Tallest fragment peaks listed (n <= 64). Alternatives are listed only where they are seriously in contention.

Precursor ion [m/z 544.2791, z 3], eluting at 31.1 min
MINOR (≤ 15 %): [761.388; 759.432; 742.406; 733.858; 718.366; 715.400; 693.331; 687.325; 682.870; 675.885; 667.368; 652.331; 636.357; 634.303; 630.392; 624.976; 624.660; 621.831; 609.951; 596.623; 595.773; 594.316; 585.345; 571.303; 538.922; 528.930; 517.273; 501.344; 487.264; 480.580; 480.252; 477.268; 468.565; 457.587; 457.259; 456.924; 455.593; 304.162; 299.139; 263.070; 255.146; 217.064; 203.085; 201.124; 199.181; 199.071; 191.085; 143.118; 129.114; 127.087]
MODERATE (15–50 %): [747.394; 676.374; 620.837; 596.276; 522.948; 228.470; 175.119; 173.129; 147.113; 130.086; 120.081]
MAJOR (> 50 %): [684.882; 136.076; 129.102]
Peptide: M[+15.9949]DPLRNEEEVRVK
Confidence: 99%
Modified residues: oxidation on M1 | Molecular formula: C67H115N21O24S | Theoretical neutral mass: 1629.8145 Da | Error: +0.6 ppm | Bonds covered: 8 of 12 | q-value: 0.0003 | Protein: Polycomb group RING finger protein 1 (PCGF1, Q9BSM1) | Residues: 25-37 | Taxon: Homo sapiens | Observed mass: 1629.815 Da | Stretches of unproven order: L4-E7, V10-R11
Matched peaks: y1-H2O at 129.102; R immonium at 129.114; y1-NH3 at 130.086; y1 at 147.113; b2-CH4SO at 199.071; b2 at 263.070; y11+++ at 456.924; y11+++ 13C at 457.259; y4 at 501.344; precursor-CH4SO+++ at 522.948; y9-NH3++ at 571.303; y5 at 630.392; y10++ at 636.357; y11-H2O++ at 675.885; y11-NH3++ at 676.374; y11++ at 684.882; b11++ at 693.331; b12-H2O++ at 733.858; y12++ at 742.406; y6 at 759.432

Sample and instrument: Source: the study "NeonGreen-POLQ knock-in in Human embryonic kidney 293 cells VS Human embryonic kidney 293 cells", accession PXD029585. Sample organism: Homo sapiens. Recorded for this sample: strain: HEK-293T; material: nuclear extract; extract: mNeonGreen-Trap immunoprecipitation. The proteins underwent trypsin digestion. Instrument: Orbitrap Exploris 480, HCD.